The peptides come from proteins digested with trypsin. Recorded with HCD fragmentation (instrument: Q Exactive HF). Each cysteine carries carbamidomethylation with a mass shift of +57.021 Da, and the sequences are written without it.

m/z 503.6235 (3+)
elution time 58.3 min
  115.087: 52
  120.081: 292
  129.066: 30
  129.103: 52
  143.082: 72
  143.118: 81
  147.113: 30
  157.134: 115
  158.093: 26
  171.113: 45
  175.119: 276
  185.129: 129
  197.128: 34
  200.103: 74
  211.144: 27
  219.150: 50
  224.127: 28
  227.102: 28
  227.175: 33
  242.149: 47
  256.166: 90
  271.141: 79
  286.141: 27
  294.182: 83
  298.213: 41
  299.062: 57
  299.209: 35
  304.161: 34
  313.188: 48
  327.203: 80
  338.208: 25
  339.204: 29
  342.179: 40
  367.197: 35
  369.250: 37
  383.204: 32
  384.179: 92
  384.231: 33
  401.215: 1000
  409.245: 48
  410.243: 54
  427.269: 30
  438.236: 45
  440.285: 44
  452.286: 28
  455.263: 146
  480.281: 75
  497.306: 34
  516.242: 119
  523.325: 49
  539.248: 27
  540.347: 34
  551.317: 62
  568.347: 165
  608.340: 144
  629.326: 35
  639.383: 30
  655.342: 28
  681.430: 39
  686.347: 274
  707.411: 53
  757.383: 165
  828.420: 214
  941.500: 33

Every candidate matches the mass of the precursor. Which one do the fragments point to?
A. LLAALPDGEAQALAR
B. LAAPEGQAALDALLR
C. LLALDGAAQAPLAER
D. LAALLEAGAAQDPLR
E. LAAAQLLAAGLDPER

E
Matches among the b and y ions: 4 for A, 4 for B, 4 for C, 4 for D and 15 for E.

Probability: 0.90
What each peak is: 401.22 -> y3+; 175.12 -> y1+; 686.35 -> y6+; 828.42 -> y8+; 757.38 -> y7+; 568.35 -> b6+; 455.26 -> b5+; 185.13 -> b2+; 516.24 -> y4+; 157.13 -> a2+; 256.17 -> b3+; 143.12 -> GL-CO internal; 327.20 -> b4+; 271.14 -> AAQ internal; 200.10 -> AQ internal; 143.08 -> AA internal; 551.32 -> b6-NH3+; 115.09 -> AA-CO internal; 313.19 -> AQL internal; 242.15 -> QL internal; 171.11 -> GL internal; 438.24 -> b5-NH3+; 298.21 -> LLA internal; 342.18 -> AAAQ internal; 681.43 -> b7+; 369.25 -> LLAA internal; 629.33 -> y5+; 299.21 -> a4+; 540.35 -> a6+; 304.16 -> y2+; 941.50 -> y9+; 227.18 -> LL internal; 383.20 -> y3-H2O+; 427.27 -> a5+; 129.07 -> AG internal; 227.10 -> PE internal; 286.14 -> GLD internal; 158.09 -> y1-NH3+